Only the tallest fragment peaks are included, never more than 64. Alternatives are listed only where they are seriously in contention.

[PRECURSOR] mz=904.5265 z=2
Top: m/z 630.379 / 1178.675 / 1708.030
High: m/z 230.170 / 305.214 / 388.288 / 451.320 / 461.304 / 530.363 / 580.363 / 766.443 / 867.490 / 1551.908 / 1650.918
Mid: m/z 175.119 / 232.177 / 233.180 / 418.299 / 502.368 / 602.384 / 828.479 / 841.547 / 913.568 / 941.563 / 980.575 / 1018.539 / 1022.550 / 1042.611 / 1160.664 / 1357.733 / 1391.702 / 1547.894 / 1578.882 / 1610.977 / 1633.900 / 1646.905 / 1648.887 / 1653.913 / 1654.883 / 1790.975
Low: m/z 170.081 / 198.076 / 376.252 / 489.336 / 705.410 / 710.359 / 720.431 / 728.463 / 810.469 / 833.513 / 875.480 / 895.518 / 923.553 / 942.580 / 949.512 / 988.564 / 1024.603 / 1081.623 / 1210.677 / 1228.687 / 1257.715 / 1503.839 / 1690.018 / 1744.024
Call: K[TMTpro]FSAELFTEK[TMTpro]
Probability correct: 0.25
Alternatives: [TMTpro]-KFSAEFLTEK[TMTpro] - 0.05; K[TMTpro]FSAEFLTEK[TMTpro] - 0.05
Observed mass: 1807.038 Da
Fragment assignments for the leading candidate: 305.214 (cleaved tag) | 451.320 (y1) | 580.363 (y2) | 720.431 (b4-H2O) | 810.469 (y4-H2O) | 828.479 (y4) | 867.490 (b5) | 895.518 (p-H2O^2+) | 923.553 (y5-H2O) | 941.563 (y5) | 980.575 (b6) | 1210.677 (b8-H2O) | 1228.687 (b8) | 1357.733 (b9)

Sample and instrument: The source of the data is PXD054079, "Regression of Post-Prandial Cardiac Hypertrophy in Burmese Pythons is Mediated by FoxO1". Material from Python bivittatus was analysed. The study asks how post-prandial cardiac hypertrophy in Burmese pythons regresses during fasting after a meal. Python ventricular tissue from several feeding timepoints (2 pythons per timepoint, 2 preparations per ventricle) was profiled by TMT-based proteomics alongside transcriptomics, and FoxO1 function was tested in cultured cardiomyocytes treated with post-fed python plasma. The sample: material: heart ventricle tissue; mixed: pooled feeding timepoints (TMT multiplex). Peptides were generated by digestion with trypsin. Acquired on Q Exactive HF-X. Fragment peaks have been charge-reduced to 1+ wherever their charge could be determined.